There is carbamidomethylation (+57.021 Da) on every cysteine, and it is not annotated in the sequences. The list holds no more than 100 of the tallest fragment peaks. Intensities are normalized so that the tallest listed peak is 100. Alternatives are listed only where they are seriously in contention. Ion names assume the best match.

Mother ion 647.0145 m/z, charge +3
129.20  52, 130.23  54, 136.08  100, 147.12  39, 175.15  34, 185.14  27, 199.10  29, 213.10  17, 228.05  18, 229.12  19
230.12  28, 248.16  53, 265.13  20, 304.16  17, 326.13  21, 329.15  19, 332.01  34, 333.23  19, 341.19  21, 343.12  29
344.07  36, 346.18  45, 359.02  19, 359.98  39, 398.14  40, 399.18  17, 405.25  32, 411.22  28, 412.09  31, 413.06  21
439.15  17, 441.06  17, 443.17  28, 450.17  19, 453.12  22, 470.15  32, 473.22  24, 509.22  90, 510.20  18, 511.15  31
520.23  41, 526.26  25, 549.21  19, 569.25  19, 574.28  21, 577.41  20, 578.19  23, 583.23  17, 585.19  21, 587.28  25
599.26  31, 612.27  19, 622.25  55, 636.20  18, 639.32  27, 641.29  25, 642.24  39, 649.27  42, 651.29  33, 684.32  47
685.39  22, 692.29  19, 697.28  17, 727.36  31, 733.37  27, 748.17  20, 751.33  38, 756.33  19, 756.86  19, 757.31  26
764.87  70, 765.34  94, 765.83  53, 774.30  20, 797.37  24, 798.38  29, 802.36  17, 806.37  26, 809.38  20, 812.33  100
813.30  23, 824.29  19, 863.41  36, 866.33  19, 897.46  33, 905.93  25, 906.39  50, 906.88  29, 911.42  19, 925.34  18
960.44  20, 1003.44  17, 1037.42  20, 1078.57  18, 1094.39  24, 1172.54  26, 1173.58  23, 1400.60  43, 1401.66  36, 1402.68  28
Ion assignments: 147.12 is y1 | 248.16 is y2 | 411.22 is y3 | 526.26 is y4 | 639.32 is y5 | 906.39 is y15(2+) | 727.36 is b6 | 824.29 is b7 | 651.29 is b11(2+) | 765.34 is b13(2+) | 129.20 is y1-H2O | 199.10 is b2-NH3 | 806.37 is b7-H2O | 577.41 is b10-H2O(2+) | 230.12 is y2-H2O or b4(2+) | 641.29 is precursor-H2O(3+) | 136.08 is imm Y
Peptide matches:
- KSNQLRPISFELDYTK - 0.98
Molecular formula: C87H139N23O27 | Calculated mass: 1938.0211 Da | Explained intensity: 22% | Cleavages seen: 8 of 15 | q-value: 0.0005 | Taxon: Trichodesmium erythraeum | Observed mass: 1938.022 Da | Residues the ladder does not order: S2-R6, I8-E11

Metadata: Source species: Trichodesmium erythraeum IMS101. The proteins underwent trypsin digestion. Acquisition instrument: Orbitrap Fusion. Fragments were measured at unit resolution, so match them within 0.5 m/z.